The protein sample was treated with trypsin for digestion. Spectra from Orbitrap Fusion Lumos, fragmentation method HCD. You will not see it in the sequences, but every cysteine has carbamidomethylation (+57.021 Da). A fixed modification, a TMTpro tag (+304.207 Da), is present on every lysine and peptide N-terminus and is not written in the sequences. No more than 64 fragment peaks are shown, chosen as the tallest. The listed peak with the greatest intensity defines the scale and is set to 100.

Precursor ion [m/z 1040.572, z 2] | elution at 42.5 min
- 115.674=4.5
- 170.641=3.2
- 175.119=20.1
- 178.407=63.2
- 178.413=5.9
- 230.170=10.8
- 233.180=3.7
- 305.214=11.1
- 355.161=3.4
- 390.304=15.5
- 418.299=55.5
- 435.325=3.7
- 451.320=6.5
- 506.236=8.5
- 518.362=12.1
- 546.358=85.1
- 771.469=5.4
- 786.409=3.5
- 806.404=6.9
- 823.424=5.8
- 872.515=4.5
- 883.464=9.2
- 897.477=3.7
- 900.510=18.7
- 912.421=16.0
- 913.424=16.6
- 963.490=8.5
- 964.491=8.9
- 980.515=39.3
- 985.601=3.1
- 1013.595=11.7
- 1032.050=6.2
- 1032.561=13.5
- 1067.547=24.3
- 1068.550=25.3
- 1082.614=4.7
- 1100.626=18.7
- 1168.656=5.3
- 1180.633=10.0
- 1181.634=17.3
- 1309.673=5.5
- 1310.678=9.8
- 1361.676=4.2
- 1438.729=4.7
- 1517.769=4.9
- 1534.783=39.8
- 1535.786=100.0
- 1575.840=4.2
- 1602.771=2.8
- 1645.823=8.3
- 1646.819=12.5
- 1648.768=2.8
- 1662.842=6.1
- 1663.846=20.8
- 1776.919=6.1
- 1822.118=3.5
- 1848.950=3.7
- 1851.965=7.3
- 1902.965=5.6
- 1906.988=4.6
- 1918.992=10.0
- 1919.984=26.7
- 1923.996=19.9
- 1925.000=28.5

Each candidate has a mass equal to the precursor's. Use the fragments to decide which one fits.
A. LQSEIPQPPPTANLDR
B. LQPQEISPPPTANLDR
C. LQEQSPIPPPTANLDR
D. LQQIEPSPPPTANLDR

Option B. A count of matched b and y ions gives 9 for A, 15 for B, 9 for C and 11 for D.

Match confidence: 99%
Ion assignments: 175.12 y1+ | 305.21 intact tag | 355.16 internal PQE | 390.30 a1+ | 418.30 b1+ | 518.36 a2+ | 546.36 b2+ | 771.47 b4+ | 786.41 y7+ | 872.52 a5+ | 883.46 y8+ | 900.51 b5+ | 963.49 y9-NH3+ | 964.49 y9-NH3+ 13C | 980.52 y9+ | 985.60 a6+ | 1013.60 b6+ | 1032.05 precursor-NH3++ | 1067.55 y10+ | 1068.55 y10+ 13C | 1082.61 b7-H2O+ | 1100.63 b7+ | 1180.63 y11+ | 1309.67 y12+ | 1517.77 y14-NH3+ | 1534.78 y14+ | 1645.82 y15-NH3+ | 1646.82 y15-NH3+ 13C | 1662.84 y15+